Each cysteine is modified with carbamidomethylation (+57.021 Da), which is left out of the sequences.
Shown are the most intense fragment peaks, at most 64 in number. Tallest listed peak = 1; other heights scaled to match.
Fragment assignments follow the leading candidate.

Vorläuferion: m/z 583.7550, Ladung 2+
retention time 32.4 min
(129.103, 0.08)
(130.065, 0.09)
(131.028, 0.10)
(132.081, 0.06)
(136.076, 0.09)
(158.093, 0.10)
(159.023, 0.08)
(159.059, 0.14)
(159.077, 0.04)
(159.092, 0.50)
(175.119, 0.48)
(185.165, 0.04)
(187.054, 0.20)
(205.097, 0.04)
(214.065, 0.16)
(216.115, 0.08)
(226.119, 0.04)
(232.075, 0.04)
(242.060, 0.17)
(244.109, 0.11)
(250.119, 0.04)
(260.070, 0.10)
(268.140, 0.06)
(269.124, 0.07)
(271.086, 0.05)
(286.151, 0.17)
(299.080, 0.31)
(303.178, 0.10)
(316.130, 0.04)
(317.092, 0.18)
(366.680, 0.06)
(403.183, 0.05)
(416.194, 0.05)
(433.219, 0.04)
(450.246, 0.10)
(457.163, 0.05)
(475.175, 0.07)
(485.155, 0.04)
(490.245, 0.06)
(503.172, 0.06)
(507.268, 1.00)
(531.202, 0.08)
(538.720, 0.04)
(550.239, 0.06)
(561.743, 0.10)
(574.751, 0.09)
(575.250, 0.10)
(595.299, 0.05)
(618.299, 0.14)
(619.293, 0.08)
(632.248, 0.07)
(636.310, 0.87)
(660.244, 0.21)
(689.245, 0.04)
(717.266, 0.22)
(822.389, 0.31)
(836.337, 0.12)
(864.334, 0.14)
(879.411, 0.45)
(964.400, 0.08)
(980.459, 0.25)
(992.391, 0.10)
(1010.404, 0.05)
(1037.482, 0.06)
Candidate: no peptide assigned

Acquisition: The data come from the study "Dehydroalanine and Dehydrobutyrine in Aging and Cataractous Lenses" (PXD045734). Sample from Homo sapiens. Experimental condition: material: lens fiber cells; extract: urea-insoluble fraction. Peptides were produced with trypsin as the protease. Fragmentation by HCD; spectra measured on Q Exactive.